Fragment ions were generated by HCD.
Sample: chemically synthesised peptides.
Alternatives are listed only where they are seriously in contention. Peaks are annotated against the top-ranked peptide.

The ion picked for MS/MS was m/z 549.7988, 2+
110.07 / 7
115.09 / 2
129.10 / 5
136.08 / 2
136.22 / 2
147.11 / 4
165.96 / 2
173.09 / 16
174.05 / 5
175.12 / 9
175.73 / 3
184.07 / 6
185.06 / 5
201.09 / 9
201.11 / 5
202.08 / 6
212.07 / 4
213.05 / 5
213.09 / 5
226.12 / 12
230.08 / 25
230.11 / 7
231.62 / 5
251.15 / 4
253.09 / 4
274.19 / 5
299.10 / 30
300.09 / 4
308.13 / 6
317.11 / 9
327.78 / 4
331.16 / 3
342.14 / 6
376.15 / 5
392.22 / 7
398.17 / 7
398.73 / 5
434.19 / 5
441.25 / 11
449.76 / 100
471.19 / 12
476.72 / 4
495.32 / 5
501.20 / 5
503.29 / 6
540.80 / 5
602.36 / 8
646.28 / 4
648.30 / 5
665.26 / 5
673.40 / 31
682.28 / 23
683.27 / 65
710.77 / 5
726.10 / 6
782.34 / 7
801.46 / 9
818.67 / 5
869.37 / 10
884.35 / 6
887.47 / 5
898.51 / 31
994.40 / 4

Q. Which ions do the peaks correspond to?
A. 175.12 = y1 +R, 503.29 = y4 +QSL, 602.36 = y5 +V, 673.40 = y6 +A, 801.46 = y7 +Q, 898.51 = y8 +P, 449.76 = y8++, 201.09 = b2 +AE, 392.22 = y7-H2O++, 441.25 = y8-NH3++, 173.09 = a2, 540.80 = p-H2O++

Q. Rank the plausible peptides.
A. AEPQAVQSLR
Certainty: confident, 99%

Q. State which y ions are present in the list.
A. y1, y4, y5, y6, y7 and y8.